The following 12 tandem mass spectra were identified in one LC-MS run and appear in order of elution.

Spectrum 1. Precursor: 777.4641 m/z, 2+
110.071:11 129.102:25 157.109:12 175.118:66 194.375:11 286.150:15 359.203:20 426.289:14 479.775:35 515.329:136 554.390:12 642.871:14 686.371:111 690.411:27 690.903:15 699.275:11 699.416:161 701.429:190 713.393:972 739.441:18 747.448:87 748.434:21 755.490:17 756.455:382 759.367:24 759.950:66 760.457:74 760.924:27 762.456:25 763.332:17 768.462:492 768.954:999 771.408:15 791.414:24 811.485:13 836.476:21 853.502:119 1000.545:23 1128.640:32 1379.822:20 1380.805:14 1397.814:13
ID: RLRKPSDSVIVQR (prob. 99%)
Monoisotopic mass: 1552.9162 Da | Explained intensity: 54% | Source protein: Large ribosomal subunit protein uL2 (rplB, B2UMT7) | Location: 262-274 | Neutral mass: 1552.914 Da
Fragment annotation:
parent-NH3^2: 768.954
parent-H2O^2: 768.462
y6: 701.429
y12^2: 699.416
y4: 515.329
b7: 853.502
y1: 175.118
y10: 1128.640
b12^2: 690.411
y9: 1000.545
b7-NH3: 836.476
b12: 1379.822
y12-NH3^2: 690.903
y2-NH3: 286.150
y12-NH3: 1380.805
y11^2: 642.871
b3: 426.289
y12: 1397.814
y1-H2O: 157.109
b4: 554.390

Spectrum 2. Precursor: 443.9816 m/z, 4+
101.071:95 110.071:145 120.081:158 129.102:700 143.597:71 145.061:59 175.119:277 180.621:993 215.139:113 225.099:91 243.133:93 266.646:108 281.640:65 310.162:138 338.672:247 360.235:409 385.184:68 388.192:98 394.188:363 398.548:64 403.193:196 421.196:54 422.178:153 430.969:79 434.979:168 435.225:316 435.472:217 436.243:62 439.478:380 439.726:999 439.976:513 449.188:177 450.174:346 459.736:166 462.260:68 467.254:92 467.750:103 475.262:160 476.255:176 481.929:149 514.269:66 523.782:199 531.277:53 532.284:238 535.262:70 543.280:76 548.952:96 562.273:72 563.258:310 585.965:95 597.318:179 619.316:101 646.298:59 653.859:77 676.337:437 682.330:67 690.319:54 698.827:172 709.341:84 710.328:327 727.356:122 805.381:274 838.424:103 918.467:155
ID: QSNHLFKLEGSGDGKR (prob. 99%)
Monoisotopic mass: 1771.8965 Da | Explained intensity: 79% | Source protein: Glycoside hydrolase family 2 sugar binding (Amuc_0290, B2UMS6) | Location: 115-130 | Neutral mass: 1771.897 Da
Fragment annotation:
parent-NH3^4: 439.726
y3^2: 180.621
parent-NH3^4+i: 439.976
y7: 676.337
y3: 360.235
parent-H2O^4: 439.478
y8-H2O^2: 394.188
b4-NH3: 450.174
b6-NH3: 710.328
b5-NH3: 563.258
y1: 175.119
y8: 805.381
y7^2: 338.672
y5: 532.284
y10^2: 523.782
y8^2: 403.193
y11^2: 597.318
b4-H2O: 449.188
b8-NH3^2: 476.255
b13-NH3^2: 698.827
y9^2: 459.736
y4: 475.262
immonium F: 120.081
y9: 918.467
y13^3: 481.929
immonium H: 110.071
y6^2: 310.162
b6: 727.356
internal LE-CO: 215.139
y5^2: 266.646
b7-NH3: 838.424
y6: 619.316
y15^3: 548.952
a1: 101.071
internal LE: 243.133
b4-H2O^2: 225.099
b6-H2O: 709.341
y12^2: 653.859
b5-H2O: 562.273
y2-NH3^2: 143.597
y5-H2O: 514.269
b5-H2O^2: 281.640
y11^3: 398.548
y12^3: 436.243
internal GS: 145.061

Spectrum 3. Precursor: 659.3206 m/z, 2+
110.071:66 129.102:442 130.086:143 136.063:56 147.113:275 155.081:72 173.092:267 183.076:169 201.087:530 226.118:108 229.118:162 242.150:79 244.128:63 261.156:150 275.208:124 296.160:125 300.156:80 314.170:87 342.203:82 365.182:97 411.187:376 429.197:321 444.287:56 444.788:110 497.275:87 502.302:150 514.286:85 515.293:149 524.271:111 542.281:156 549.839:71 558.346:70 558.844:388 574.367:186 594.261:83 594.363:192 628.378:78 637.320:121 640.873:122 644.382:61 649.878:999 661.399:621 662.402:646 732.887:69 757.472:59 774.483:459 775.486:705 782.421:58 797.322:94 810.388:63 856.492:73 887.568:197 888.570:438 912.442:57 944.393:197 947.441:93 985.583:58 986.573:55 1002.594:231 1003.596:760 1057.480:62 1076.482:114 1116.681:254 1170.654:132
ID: IQEHDCAFINK (prob. 90%)
Monoisotopic mass: 1316.6183 Da | Explained intensity: 15% | Source protein: Beta-lactamase domain protein (Amuc_0238, B2UMD2) | Location: 103-113 | Neutral mass: 1316.627 Da
Fragment annotation:
y1-H2O: 129.102
y1: 147.113
b8: 944.393
y2: 261.156
y1-NH3: 130.086
y9: 1076.482
b7: 797.322
y8: 947.441
y10-NH3^2: 594.261
b2: 242.150
immonium H: 110.071
y7: 810.388
y2-NH3: 244.128
b9: 1057.480
Probably co-isolated: EALDLLSGNKKK (2+), giving b2 201.087, y2 275.208, b3 314.170, b4 429.197, b5 542.281, y5 574.367, y6 661.399, y7 774.483, y8 887.568, y9 1002.594

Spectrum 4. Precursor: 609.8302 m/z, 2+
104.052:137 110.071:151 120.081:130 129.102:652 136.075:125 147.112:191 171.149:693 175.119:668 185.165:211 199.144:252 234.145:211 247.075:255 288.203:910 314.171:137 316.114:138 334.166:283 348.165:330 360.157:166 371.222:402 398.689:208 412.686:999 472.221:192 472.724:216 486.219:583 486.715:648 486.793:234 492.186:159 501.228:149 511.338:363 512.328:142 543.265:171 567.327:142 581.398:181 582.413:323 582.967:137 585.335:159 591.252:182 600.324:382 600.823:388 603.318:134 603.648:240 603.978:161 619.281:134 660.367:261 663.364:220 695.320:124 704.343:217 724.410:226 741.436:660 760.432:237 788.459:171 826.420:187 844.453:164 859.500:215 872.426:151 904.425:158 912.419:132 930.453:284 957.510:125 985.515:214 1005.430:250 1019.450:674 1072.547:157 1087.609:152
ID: MDLVQREISK (prob. 99%)
Monoisotopic mass: 1217.6438 Da | Explained intensity: 19% | Source protein: Galactokinase (Amuc_0969, B2UQR6) | Location: 1-10 | Neutral mass: 1217.646 Da
Fragment annotation:
y1-H2O: 129.102
parent-H2O^2: 600.823
b2: 247.075
y6: 760.432
y8^2: 486.793
y7: 859.500
b8: 985.515
y2: 234.145
y1: 147.112
b3: 360.157
b9: 1072.547
y9: 1087.609
b7: 872.426
immonium M: 104.052
Probably co-isolated: VVDAEIVDDDK (2+), giving b2 199.144, b3 314.171, y6 704.343, y8 904.425, y9 1019.450

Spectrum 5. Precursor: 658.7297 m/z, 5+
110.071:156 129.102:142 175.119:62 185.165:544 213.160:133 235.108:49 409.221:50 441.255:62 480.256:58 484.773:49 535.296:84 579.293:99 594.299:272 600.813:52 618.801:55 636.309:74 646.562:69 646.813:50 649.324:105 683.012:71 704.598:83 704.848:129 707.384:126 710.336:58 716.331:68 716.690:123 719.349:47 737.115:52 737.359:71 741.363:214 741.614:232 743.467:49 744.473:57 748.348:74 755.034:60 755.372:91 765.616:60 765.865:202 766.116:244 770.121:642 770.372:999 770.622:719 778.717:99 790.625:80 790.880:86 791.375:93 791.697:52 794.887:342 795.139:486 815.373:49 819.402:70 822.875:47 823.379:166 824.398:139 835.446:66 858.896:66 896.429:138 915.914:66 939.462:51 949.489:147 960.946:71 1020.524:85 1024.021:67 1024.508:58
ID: IVDFKTDHADTPEQLREHHANQLNAYAR (prob. 99%)
Monoisotopic mass: 3288.6024 Da | Explained intensity: 29% | Source protein: DNA 3'-5' helicase (Amuc_1561, B2ULJ5) | Location: 998-1025 | Neutral mass: 3288.612 Da
Fragment annotation:
a2: 185.165
y5: 594.299
immonium H: 110.071
y8: 949.489
y21^3: 824.398
y23^3: 896.429
b2: 213.160
y6: 707.384
y18^3: 716.690
y10^2: 579.293
y20^3: 778.717
y19^3+i: 755.372
y9: 1020.524
y17^3: 683.012
y17^2: 1024.021
y7: 835.446
y1: 175.119
y19^3: 755.034
y4: 480.256
b8-NH3: 939.462
y3: 409.221

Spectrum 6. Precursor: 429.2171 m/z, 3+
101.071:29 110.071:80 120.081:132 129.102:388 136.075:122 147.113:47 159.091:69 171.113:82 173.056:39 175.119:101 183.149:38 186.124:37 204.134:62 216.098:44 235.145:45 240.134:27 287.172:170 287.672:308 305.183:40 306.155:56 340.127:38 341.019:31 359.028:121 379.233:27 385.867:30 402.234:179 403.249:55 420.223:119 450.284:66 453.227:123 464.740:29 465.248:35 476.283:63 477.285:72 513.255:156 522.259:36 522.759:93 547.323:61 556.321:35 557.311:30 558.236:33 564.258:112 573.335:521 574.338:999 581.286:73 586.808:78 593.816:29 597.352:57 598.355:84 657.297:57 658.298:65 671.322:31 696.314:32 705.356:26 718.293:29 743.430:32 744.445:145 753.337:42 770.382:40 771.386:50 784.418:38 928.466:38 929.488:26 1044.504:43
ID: KQYLGDQFRM (prob. 90%)
Monoisotopic mass: 1284.6285 Da | Explained intensity: 15% | Source protein: ABC transporter related (Amuc_0679, B2UPY1) | Location: 239-248 | Neutral mass: 1284.629 Da
Fragment annotation:
b2-H2O^2: 120.081
y3: 453.227
immonium Y: 136.075
b3: 420.223
y4-NH3: 564.258
y4: 581.286
y2: 306.155
y6: 753.337
y5: 696.314
immonium Q: 101.071
b2-NH3: 240.134
b6: 705.356
Probably co-isolated: VSDHFAIIPTGK (3+), giving y1 147.113, y2 204.134, y3 305.183, y4 402.234, b6 657.297, b7 770.382

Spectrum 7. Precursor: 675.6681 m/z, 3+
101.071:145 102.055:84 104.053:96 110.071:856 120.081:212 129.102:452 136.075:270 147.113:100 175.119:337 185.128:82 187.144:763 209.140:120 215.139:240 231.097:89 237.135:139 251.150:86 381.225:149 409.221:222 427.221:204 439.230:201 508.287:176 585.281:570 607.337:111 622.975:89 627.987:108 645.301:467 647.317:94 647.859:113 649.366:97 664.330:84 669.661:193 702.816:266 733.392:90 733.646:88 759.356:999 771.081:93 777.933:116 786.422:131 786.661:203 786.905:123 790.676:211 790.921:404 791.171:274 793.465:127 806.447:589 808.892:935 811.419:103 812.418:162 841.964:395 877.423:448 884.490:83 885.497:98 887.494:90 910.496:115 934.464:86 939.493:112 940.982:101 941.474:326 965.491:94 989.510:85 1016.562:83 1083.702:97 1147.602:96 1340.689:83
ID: GTLHVLDSSFDRIYMDR (prob. 90%)
Monoisotopic mass: 2023.9786 Da | Explained intensity: 46% | Source protein: Phosphoglucomutase/phosphomannomutase alpha/beta/alpha domain I (Amuc_0155, B2ULV5) | Location: 245-261 | Neutral mass: 2023.982 Da
Fragment annotation:
y12^2: 759.356
y13^2: 808.892
immonium H: 110.071
y14^3: 585.281
y10^2: 645.301
y14^2: 877.423
y1: 175.119
immonium Y: 136.075
y11^2: 702.816
b4: 409.221
immonium F: 120.081
y6^2: 427.221
parent-H2O^3: 669.661
b5: 508.287
a4: 381.225
immonium M: 104.053
y15^3: 622.975

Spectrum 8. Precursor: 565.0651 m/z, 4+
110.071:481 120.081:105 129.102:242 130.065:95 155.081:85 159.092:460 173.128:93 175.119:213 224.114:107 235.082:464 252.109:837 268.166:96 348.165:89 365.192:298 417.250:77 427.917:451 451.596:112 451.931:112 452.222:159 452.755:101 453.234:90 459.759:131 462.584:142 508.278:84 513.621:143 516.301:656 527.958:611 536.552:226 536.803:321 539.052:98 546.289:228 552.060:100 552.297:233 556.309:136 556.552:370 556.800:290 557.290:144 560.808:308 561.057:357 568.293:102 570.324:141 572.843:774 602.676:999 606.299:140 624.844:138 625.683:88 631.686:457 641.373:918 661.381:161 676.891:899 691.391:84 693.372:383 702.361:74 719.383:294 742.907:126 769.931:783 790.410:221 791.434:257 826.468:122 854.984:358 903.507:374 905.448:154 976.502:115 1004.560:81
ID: NHLSPGLWAHLIQLSGTTRR (prob. 99%)
Monoisotopic mass: 2256.2240 Da | Explained intensity: 72% | Source protein: Uncharacterized protein (Amuc_1704, B2UMG6) | Location: 324-343 | Neutral mass: 2256.231 Da
Fragment annotation:
y16^3: 602.676
y11^2: 641.373
y12^2: 676.891
b2: 252.109
y13^2: 769.931
y10^2: 572.843
y9^2: 516.301
immonium H: 110.071
b2-NH3: 235.082
immonium W: 159.092
y17^3: 631.686
y11^3: 427.917
y16^2: 903.507
y15^2: 854.984
parent-NH3^4+i: 561.057
y19^4+i: 536.803
parent-NH3^4: 560.808
b3: 365.192
b7: 719.383
y19^4: 536.552
y1: 175.119
b4: 452.222
y13^3: 513.621
y15^3: 570.324
b6: 606.299
y8^2: 459.759
y14^2: 826.468
b9: 976.502
y12^3+i: 451.931
y12^3: 451.596
a2: 224.114
internal PGL: 268.166
b8^2: 453.234
b3-NH3: 348.165
internal PG: 155.081
a7: 691.391
b7-NH3: 702.361

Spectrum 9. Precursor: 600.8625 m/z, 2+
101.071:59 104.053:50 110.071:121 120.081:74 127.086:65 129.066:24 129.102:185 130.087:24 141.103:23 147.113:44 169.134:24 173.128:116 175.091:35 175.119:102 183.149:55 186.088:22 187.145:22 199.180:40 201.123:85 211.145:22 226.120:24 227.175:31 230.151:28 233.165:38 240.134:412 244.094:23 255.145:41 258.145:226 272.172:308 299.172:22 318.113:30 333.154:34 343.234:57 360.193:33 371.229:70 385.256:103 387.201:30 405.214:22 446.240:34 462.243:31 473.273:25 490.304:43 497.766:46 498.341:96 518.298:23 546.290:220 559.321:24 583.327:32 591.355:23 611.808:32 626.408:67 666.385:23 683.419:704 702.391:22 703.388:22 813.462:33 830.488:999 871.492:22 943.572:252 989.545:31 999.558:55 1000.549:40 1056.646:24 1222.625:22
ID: GSLLFGQLIPR (prob. 90%)
Monoisotopic mass: 1199.7026 Da | Explained intensity: 73% | Source protein: HNH Cas9-type domain-containing protein (Amuc_2010, B2UP49) | Location: 255-265 | Neutral mass: 1199.710 Da
Fragment annotation:
y7: 830.488
y6: 683.419
b3-H2O: 240.134
y2: 272.172
y8: 943.572
b3: 258.145
internal SL-CO: 173.128
y3: 385.256
y1: 175.119
y4: 498.341
internal SL: 201.123
immonium F: 120.081
b4: 371.229
immonium Q: 101.071
a4: 343.234
internal IP-CO: 183.149
a5: 490.304
y2-NH3: 255.145
internal LL-CO: 199.180
internal FGQ: 333.154
internal LFGQ: 446.240
y7-NH3: 813.462
internal LL: 227.175
a3: 230.151
y9: 1056.646
b5: 518.298
internal GQL: 299.172
internal IP: 211.145
internal GQ: 186.088

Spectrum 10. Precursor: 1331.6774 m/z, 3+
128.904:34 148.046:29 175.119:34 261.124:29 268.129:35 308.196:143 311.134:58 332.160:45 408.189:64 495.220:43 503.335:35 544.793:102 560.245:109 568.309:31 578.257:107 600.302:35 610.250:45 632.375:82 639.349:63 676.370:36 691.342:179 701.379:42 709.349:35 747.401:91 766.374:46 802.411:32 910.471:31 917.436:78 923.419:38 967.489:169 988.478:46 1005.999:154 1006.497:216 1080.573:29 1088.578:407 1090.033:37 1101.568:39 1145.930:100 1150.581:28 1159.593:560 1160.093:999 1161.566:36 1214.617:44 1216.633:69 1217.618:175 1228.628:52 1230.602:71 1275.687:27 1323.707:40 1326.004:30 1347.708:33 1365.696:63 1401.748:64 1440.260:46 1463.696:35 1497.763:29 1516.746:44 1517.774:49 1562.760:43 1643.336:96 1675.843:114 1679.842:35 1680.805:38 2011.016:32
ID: [-17.0265]-QQAPSTIGYADGKYVLPPLPYAYDALEPMLDEKTVR (prob. 99%)
Monoisotopic mass: 3991.9918 Da | Explained intensity: 74% | Source protein: Superoxide dismutase (Amuc_1592, B2ULM5) | Location: 4-39 | Neutral mass: 3992.010 Da
Fragment annotation:
y20^2+i: 1160.093
y20^2: 1159.593
y9: 1088.578
y17^2+i: 1006.497
b7-H2O: 691.342
y10: 1217.618
y17^2: 1005.999
internal LPP: 308.196
b16: 1675.843
b6-H2O: 578.257
y9^2: 544.793
y6: 747.401
y5: 632.375
b23-NH3^2: 1230.602
b4: 408.189
y12: 1401.748
internal PPLPYA: 639.349
b3: 311.134
b8: 766.374
internal PYAYD: 610.250
internal PYA: 332.160
y13: 1516.746
b5: 495.220
b15: 1562.760
y12^2: 701.379
y14: 1679.842
y10-H2O^2: 600.302
y4: 503.335
b7: 709.349
b14: 1463.696
y1: 175.119
y17: 2011.016
parent-NH3^3: 1326.004
internal PY: 261.124
y20-H2O^2: 1150.581

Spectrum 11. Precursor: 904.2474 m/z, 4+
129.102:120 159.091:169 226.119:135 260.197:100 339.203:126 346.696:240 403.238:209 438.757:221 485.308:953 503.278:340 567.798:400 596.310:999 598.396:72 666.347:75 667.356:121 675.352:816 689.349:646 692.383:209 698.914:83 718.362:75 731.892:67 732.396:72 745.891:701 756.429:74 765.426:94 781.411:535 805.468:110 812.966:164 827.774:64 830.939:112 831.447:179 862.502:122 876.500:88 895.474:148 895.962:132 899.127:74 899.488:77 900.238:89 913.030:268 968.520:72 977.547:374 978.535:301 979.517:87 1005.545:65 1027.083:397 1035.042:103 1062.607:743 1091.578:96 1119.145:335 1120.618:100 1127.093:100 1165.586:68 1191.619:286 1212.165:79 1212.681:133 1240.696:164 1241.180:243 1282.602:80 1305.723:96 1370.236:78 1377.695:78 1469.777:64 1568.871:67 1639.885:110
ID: RPTISHLAEEGWLAVETVIDESVVRDIIPQLK (prob. 99%)
Monoisotopic mass: 3612.9515 Da | Explained intensity: 80% | Source protein: ATP phosphoribosyltransferase (hisG, B2UR48) | Location: 243-274 | Neutral mass: 3612.960 Da
Fragment annotation:
b11^2: 596.310
y4: 485.308
b6-NH3: 675.352
y19^2: 1062.607
b13^2: 745.891
b12^2: 689.349
b14^2: 781.411
b10^2: 567.798
y18^2: 1027.083
y17^2: 977.547
b9^2: 503.278
y20^2: 1119.145
b11: 1191.619
y16^2: 913.030
b6^2: 346.696
b8^2: 438.757
b7^2: 403.238
b6: 692.383
b15^2+i: 831.447
immonium W: 159.091
y22^2: 1240.696
y14^2: 812.966
b16^2: 895.474
internal PQ: 226.119
internal IPQ: 339.203
y15^2: 862.502
y1-H2O: 129.102
b15^2: 830.939
b7: 805.468
y2: 260.197
b8: 876.500
y12^2: 698.914
b12: 1377.695
y13^2: 756.429
y5: 598.396
b21-NH3^2: 1165.586
b9: 1005.545

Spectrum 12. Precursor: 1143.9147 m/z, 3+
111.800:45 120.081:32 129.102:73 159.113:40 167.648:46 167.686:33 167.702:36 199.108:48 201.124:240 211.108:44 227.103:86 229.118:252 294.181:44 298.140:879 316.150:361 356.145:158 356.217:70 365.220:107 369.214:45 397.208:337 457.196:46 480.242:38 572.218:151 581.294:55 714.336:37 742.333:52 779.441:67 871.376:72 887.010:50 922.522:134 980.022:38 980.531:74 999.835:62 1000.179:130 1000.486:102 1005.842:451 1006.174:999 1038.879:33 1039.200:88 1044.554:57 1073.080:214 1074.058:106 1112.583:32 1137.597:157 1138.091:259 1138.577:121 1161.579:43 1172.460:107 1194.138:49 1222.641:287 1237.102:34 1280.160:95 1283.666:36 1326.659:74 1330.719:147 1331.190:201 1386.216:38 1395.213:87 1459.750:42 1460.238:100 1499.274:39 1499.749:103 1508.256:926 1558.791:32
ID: DLSVPEETDGLEGEDAPIIRLVQQMLTDAFK (prob. 99%)
Monoisotopic mass: 3428.7021 Da | Explained intensity: 62% | Source protein: Type II secretion system protein E (Amuc_1586, B2ULL9) | Location: 143-173 | Neutral mass: 3428.722 Da
Fragment annotation:
y27^2: 1508.256
b3-H2O: 298.140
b3: 316.150
b4-H2O: 397.208
y22^2: 1222.641
y20^2+i: 1138.091
b2: 229.118
a2: 201.124
y19^2: 1073.080
internal PEE: 356.145
y20^2: 1137.597
internal PEETD: 572.218
y16^2: 922.522
y3: 365.220
y27-NH3^2: 1499.749
y23^2: 1280.160
y25^2: 1395.213
internal PE: 227.103
y17^2+i: 980.531
y1-H2O: 129.102
y18^2: 1044.554
y5: 581.294
y15^2: 887.010
y21^2: 1194.138
internal PE-CO: 199.108
internal PEET: 457.196
b2-H2O: 211.108
y2: 294.181
y26^2: 1459.750
y27-H2O^2: 1499.274
y25-H2O^2: 1386.216
y4: 480.242
y17^2: 980.022
immonium F: 120.081

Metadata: This sample is of Akkermansia muciniphila ATCC BAA-835 origin. Experimental condition: strain: MucT (ATCC BAA-835); material: cells; medium: basal medium; treatment: vehicle control; time: 21 h. Protein cleavage by trypsin. Fragmentation by HCD; spectra measured on Orbitrap Exploris 480.